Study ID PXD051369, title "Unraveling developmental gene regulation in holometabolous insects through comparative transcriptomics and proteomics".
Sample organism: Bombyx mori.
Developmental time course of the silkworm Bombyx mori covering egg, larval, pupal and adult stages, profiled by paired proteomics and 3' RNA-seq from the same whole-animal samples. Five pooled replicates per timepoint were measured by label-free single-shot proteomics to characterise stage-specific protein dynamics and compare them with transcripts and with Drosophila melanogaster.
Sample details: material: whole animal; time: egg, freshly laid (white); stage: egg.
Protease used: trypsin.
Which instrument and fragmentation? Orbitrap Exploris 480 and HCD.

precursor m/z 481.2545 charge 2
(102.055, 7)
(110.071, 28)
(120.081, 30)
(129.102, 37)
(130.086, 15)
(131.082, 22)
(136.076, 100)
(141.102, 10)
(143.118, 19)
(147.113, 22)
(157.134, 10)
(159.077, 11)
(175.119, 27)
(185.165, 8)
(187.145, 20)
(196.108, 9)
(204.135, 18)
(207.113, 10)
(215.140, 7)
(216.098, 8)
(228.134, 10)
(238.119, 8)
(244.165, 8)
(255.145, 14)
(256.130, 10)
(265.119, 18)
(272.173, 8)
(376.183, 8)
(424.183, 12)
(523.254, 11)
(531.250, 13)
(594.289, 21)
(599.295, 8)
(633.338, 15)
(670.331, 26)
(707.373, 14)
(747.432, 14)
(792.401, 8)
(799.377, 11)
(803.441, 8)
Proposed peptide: SAGIFQNPK - strong
Mods: none | Molecular formula: C43H68N12O13 | Monoisotopic mass: 960.5029 Da | Explained intensity: 27% | Backbone bonds with an ion: 5 of 8 | Residues the ladder does not order: S1-A2, F5-N7
Peak identities: y1 = 147.11, y2 = 244.17, y5 = 633.34, y7 = 803.44, b2 = 159.08, b3 = 216.10, y1-H2O = 129.10, y1-NH3 = 130.09, a2 = 131.08, imm(F) = 120.08